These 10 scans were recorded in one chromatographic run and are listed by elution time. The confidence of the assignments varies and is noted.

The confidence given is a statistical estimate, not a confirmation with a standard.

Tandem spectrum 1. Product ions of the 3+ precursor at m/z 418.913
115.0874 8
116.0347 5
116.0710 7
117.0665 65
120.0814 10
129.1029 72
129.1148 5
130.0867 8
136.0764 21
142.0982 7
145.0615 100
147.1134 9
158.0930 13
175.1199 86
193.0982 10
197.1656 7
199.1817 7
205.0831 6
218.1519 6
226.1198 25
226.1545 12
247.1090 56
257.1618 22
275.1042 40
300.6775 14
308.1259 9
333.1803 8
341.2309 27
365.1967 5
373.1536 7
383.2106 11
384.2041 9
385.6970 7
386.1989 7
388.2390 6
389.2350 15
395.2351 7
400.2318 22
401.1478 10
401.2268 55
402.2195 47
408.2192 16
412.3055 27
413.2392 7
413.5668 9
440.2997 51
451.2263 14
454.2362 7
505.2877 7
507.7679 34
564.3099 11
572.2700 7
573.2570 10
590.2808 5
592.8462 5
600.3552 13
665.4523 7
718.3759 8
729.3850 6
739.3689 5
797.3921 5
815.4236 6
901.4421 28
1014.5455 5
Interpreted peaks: {"205.0831": "y2 +DA", "333.1803": "y3 +K", "590.2808": "y5 +QE", "718.3759": "y6 +K", "815.4236": "y7 +P", "408.2192": "y7++", "341.2309": "b3 +RLA", "440.2997": "b4 +V", "665.4523": "b6 +PK", "572.2700": "y5-H2O", "573.2570": "y5-NH3", "129.1148": "a1", "412.3055": "a4", "413.2392": "parent-NH3+++"}
Best hit: RLAVPKQEKDA
Estimated confidence: good, 90%

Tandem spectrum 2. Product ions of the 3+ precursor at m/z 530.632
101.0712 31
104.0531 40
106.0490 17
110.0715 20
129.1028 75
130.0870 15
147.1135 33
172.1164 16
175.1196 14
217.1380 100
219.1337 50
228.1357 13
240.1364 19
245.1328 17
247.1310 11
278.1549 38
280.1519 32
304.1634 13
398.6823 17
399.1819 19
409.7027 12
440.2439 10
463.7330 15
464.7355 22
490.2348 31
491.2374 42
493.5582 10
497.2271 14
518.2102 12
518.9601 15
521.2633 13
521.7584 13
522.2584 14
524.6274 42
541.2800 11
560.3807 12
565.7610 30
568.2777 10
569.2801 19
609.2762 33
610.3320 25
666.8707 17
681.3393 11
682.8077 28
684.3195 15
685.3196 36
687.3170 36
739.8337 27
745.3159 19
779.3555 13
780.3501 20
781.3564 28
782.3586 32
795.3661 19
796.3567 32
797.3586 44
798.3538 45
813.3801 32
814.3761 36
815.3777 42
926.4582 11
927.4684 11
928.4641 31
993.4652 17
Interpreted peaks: {"147.1135": "y1 +K", "560.3807": "y5", "610.3320": "y11++", "666.8707": "y12++ +I", "129.1028": "y1-H2O", "130.0870": "y1-NH3", "240.1364": "b2-H2O", "440.2439": "b4-H2O", "524.6274": "parent-H2O+++"}
Best hit: EKISKEDAEALKTK
Estimated confidence: good, 90%

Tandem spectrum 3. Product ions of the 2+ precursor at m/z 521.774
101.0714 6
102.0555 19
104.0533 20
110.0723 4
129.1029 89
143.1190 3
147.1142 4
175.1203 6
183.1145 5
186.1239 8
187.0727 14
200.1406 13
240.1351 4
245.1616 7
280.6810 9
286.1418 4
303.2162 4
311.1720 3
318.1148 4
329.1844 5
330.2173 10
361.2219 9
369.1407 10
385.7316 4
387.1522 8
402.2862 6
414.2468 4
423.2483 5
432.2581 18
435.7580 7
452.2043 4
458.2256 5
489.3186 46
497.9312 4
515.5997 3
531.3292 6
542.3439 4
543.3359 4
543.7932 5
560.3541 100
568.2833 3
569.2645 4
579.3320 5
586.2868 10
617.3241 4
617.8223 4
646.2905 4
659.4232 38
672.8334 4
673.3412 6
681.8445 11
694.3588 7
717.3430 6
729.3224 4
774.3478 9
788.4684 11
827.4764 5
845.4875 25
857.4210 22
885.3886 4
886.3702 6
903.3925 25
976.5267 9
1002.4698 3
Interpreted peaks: {"147.1142": "y1 +K", "303.2162": "y2 +R", "432.2581": "y3 +E", "579.3320": "y4 +F", "694.3588": "y5 +D", "857.4210": "y6 +Y", "186.1239": "b2 +GK", "129.1029": "y1-H2O", "414.2468": "y3-H2O", "102.0555": "imm(E)"}
Best hit: GKYDFERK
Estimated confidence: good, 90%
Probably mixed in: AKEEQMGEVASVRK (3+, m/z 521.28): b2 200.1406, b3 329.1844, y3 402.2862, b4 458.2256, y4 489.3186, y5 560.3541, b5 586.2868, y6 659.4232, b7 774.3478, y7 788.4684, y8 845.4875, b8 903.3925, y9 976.5267, b9 1002.4698

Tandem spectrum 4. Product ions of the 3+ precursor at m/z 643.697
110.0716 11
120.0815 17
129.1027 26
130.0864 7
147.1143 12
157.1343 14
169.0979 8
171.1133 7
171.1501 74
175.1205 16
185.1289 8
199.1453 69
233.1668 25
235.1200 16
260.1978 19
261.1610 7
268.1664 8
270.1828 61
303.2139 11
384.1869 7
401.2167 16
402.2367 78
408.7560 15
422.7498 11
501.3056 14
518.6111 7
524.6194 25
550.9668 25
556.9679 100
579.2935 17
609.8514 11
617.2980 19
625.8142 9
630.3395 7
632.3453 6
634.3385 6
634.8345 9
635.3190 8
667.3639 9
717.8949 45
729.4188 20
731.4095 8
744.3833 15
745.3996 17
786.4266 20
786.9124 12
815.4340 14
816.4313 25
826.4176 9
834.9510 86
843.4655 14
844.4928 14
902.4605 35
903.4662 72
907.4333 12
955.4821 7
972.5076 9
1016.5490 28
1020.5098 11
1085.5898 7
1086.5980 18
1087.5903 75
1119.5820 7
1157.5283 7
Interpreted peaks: {"147.1143": "y1 +K", "260.1978": "y2 +L", "729.4188": "y6", "843.4655": "y7 +N", "972.5076": "y8 +E", "1085.5898": "y9 +I", "632.3453": "b5", "731.4095": "b6 +V", "844.4928": "b7 +I", "422.7498": "b7++", "129.1027": "y1-H2O", "130.0864": "y1-NH3", "826.4176": "y7-NH3", "955.4821": "y8-NH3"}
Best hit: M(ox)KIKDVIIENPEKDLK
Estimated confidence: good, 90%
Probably mixed in: VVALSANEVPSAK (2+, m/z 642.87): b2 199.1453, b3 270.1828, y4 402.2367, y5 501.3056, y8 815.4340, y9 902.4605

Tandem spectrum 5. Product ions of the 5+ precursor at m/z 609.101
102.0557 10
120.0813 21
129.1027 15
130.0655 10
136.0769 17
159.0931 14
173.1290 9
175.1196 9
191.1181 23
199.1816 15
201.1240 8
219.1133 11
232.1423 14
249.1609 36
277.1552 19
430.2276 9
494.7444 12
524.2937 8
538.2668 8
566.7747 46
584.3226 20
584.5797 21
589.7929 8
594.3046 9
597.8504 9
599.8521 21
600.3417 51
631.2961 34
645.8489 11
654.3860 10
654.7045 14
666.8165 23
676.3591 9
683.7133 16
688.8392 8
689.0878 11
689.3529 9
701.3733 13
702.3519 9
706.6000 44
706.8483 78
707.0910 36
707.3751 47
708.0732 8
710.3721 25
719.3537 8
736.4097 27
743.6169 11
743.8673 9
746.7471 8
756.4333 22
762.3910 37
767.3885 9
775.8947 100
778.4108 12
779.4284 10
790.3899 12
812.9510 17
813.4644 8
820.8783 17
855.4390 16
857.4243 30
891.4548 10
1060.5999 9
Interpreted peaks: {"175.1196": "y1 +R", "232.1423": "y2 +G", "430.2276": "y8++", "494.7444": "y9++ +E", "538.2668": "y10++ +S", "566.7747": "y11++ +G", "631.2961": "y12++ +E", "666.8165": "y13++ +A", "219.1133": "b2 +AF", "762.3910": "b14++", "855.4390": "b15++ +W", "594.3046": "b16+++ +A", "584.3226": "b6-H2O", "645.8489": "b12-NH3++", "689.3529": "b13-NH3++", "191.1181": "a2", "102.0557": "imm(E)", "120.0813": "imm(F)", "159.0931": "imm(W)"}
Best hit: AFAGVRPLHRSDSEWAEGSEGGRVEEGR
Estimated confidence: good, 90%

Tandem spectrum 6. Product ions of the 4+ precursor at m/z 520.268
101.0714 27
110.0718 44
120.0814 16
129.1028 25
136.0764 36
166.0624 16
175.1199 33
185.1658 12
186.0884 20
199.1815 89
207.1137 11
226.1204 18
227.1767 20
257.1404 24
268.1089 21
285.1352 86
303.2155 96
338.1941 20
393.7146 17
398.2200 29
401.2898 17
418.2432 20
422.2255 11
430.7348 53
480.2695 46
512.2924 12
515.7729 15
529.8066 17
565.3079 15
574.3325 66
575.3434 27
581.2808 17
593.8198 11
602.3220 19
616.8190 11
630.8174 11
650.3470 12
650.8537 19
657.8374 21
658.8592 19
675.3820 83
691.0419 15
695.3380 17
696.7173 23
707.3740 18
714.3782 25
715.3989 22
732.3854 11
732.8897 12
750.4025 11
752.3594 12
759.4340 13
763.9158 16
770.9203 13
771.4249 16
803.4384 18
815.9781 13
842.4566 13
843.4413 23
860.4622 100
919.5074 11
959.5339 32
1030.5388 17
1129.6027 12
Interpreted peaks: {"175.1199": "y1 +R", "401.2898": "y3 +LI", "581.2808": "b9++", "630.8174": "b10++ +V", "695.3380": "b11++ +E", "752.3594": "b12++ +N", "515.7729": "parent-H2O++++", "101.0714": "imm(Q)"}
Best hit: MISREMREQVENSSLIR
Estimated confidence: good, 90%
Probably mixed in: LLFHPQTGKLYGGQVVGQTGVDKR (5+, m/z 520.49): b2 227.1767, y2 303.2155, y3 418.2432, y5 574.3325, y6 675.3820, y7 803.4384, y8 860.4622, y9 959.5339

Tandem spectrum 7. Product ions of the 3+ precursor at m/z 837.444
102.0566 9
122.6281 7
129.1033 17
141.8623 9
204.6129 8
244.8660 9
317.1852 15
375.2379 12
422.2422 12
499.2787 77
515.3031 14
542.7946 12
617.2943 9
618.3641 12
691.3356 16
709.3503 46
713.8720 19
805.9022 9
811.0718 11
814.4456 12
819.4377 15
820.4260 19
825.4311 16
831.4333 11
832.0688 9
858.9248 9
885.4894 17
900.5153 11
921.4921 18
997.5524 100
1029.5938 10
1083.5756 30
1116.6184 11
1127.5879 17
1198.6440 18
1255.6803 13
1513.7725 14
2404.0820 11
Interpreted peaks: {"375.2379": "y3 +VTR", "618.3641": "y6 +SGV", "422.2422": "y8++ +PQ", "997.5524": "y10 +PG", "499.2787": "y10++", "542.7946": "y11++ +S", "814.4456": "b8", "885.4894": "b9 +A", "1198.6440": "b12 +LEA", "1255.6803": "b13 +G", "713.8720": "b15++ +NG", "1513.7725": "b16 +S", "805.9022": "b17++ +P", "825.4311": "b18-H2O++", "831.4333": "parent-H2O+++", "102.0566": "imm(E)"}
Best hit: TSVRLAGEALEAGNGSPGPQSGVVTR
Estimated confidence: good, 90%

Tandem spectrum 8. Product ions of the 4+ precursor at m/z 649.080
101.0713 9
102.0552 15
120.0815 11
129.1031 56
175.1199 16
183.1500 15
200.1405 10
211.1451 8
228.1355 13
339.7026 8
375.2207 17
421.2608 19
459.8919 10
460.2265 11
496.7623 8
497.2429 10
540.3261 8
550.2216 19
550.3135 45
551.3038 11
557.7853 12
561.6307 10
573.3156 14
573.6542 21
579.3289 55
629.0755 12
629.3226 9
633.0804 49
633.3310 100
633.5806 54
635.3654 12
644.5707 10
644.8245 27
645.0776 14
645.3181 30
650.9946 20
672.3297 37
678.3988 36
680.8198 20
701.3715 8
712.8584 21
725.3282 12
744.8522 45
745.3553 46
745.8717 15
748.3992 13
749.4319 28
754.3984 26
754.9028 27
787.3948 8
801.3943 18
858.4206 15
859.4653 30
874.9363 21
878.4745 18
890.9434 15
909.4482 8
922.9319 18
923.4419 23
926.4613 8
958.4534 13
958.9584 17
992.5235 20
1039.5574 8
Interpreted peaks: {"175.1199": "y1 +R", "421.2608": "y3 +FV", "678.3988": "y5 +KE", "339.7026": "y5++", "749.4319": "y6 +A", "375.2207": "y6++", "878.4745": "y7 +E", "992.5235": "y8 +N", "496.7623": "y8++", "629.3226": "y15+++", "672.3297": "y16+++ +E", "211.1451": "b2 +PI", "579.3289": "b5 +RPD", "680.8198": "b11++", "744.8522": "b12++ +Q", "801.3943": "b13++ +I", "858.4206": "b14++ +N", "922.9319": "b15++ +E", "958.4534": "b16++ +A", "183.1500": "a2", "633.0804": "parent-CH4SO++++", "644.5707": "parent-H2O++++", "644.8245": "parent-NH3++++", "460.2265": "M(ox)AQI internal", "101.0713": "imm(Q)", "102.0552": "imm(E)", "120.0815": "imm(F)", "633.3310": "parent-CH4SO++++ 13C", "633.5806": "parent-CH4SO++++ 13C2", "645.0776": "parent-NH3++++ 13C", "745.3553": "b12++ 13C", "923.4419": "b15++ 13C", "958.9584": "b16++ 13C"}
Best hit: PIRPDERDYM(ox)AQINEAKEFVR
Estimated confidence: firm, 99%

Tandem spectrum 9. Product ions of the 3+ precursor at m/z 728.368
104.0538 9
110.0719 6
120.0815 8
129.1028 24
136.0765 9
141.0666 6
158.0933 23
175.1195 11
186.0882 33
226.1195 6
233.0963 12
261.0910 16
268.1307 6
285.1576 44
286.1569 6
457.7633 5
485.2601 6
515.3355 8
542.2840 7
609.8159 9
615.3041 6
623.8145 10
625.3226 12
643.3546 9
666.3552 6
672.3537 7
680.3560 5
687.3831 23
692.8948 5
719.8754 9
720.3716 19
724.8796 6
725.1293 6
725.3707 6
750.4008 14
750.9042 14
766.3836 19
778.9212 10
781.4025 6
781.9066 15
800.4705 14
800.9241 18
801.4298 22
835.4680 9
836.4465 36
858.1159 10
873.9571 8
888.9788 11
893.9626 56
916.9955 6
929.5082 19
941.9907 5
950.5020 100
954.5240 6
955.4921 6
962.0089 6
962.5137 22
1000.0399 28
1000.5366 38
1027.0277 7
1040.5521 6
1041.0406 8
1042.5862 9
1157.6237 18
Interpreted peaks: {"781.4025": "y13++", "962.0089": "y16++ +FTL", "261.0910": "b2 +ME", "129.1028": "y1-H2O", "233.0963": "a2", "104.0538": "imm(M)", "120.0815": "imm(F)"}
Best hit: MEFTLSEEQKMLQDAVRK
Estimated confidence: tentative, 60%
Other contenders: other, tentative, 40%

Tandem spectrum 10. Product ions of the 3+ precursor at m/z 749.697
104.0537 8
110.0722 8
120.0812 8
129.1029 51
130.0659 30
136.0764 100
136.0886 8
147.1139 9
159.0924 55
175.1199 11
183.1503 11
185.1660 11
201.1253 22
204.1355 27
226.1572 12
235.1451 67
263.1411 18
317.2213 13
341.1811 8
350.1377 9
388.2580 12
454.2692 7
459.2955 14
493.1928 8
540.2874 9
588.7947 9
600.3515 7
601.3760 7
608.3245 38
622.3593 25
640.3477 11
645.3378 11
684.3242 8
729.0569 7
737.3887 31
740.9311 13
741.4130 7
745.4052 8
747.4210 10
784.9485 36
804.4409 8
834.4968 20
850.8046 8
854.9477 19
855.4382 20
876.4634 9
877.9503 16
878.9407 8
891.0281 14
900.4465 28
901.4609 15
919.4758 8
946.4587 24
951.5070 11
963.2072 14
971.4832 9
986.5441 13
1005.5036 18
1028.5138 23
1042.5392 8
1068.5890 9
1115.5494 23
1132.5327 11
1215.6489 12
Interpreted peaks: {"147.1139": "y1 +K", "204.1355": "y2 +G", "317.2213": "y3 +I", "388.2580": "y4 +A", "459.2955": "y5 +A", "622.3593": "y6 +Y", "737.3887": "y7 +D", "900.4465": "y8 +Y", "971.4832": "y9 +A", "1028.5138": "y10 +G", "1115.5494": "y11 +S", "877.9503": "y16++", "263.1411": "b2 +YV", "493.1928": "b4 +DD", "946.4587": "b8", "1132.5327": "b9 +W", "129.1029": "y1-H2O", "235.1451": "a2", "226.1572": "PK internal", "350.1377": "AYD internal", "454.2692": "PKDL internal", "640.3477": "PKDLW internal", "136.0764": "imm(Y)", "159.0924": "imm(W)"}
Best hit: YVDDPKDLWSGAYDYAAIGK
Estimated confidence: firm, 99%

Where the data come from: The sample was obtained from Acididesulfobacillus acetoxydans. Sample details: strain: DSM 29876; material: cells; medium: anoxic basal medium with glycerol and yeast extract; time: mid-exponential phase; treatment: sulfate as electron acceptor (20 mM sulfate). The peptides result from digestion with trypsin. The fragmentation method was HCD, and the measurements were made on Orbitrap Exploris 480.